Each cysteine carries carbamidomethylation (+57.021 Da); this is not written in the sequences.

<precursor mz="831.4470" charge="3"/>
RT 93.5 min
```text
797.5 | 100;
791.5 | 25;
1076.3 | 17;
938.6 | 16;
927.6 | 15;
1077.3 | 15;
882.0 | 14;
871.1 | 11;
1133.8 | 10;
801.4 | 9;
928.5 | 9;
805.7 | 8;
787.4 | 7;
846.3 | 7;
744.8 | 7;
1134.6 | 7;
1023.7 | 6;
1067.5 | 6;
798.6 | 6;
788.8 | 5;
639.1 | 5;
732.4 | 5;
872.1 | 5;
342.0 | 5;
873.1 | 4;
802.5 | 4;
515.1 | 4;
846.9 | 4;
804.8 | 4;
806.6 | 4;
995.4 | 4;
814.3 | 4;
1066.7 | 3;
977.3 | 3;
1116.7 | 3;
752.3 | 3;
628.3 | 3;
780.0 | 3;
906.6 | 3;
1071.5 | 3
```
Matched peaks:
ion	m/z
y8	801.4
y12	1071.5
y18++	871.1
y19++	927.6
y20++	977.3
y22++	1076.3
y23++	1133.8
b3	342.0
b6	639.1
b7	752.3
b17++	846.3
b18++	882.0
b19++	938.6
y8 M+1	802.5
Interpretation: PEDPTVIAENELLGAAAAIEAAAKK (prob. 0.90)
Calculated mass: 2491.3170 Da | Precursor error: +0.9 ppm | Intensity explained: 33% | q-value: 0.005 | Measured neutral mass: 2491.319 Da | Peptide ends: one end was not made by the enzyme | Residues the ladder does not order: P1-E2, P4-T5, A8-L13, G14-A17, E20-K25

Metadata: The digestion used trypsin. Fragmentation technique: CID. Fragment m/z values are accurate only to about 0.5.